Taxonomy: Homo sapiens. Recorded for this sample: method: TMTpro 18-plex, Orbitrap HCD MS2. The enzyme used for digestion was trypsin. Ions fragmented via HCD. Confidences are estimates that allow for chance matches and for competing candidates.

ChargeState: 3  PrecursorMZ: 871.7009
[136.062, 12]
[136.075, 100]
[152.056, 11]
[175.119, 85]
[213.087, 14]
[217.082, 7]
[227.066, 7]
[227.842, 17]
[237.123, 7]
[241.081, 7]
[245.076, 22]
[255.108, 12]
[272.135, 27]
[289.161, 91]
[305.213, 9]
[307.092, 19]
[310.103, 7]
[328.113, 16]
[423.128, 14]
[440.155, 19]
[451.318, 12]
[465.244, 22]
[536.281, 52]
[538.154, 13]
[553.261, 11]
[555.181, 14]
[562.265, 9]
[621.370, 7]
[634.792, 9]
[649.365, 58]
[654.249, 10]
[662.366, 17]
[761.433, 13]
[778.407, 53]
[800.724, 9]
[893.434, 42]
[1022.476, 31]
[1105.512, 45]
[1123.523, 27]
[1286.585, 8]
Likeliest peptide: [+304.2071]-C[+57.0215]ALEDETYADGAETEVDC[+47.9847]NR, 90%
Elemental formula: C97[13C]7H162N26[15N]2O46S2
Monoisotopic mass: 2612.0815 Da
Mass error: -0.2 ppm
Intensity explained: 79%
Taxon: Homo sapiens
Observed mass: 2612.081 Da
Residues whose order the peaks leave open: A9-E15
Explained peaks: Y immonium 136.075 | y1 175.119 | internal ED-28 217.082 | internal ED-18 227.066 | internal ED 245.076 | y2-17 272.135 | y2 289.161 | tag ion 305.213 | y3-17 423.128 | y3 440.155 | b1 465.244 | b2 536.281 | y4-17 538.154 | y4 555.181 | a3 621.370 | b3 649.365 | y5 654.249 | b4 778.407 | b5 893.434 | b6 1022.476 | b7-18 1105.512 | b7 1123.523 | b8 1286.585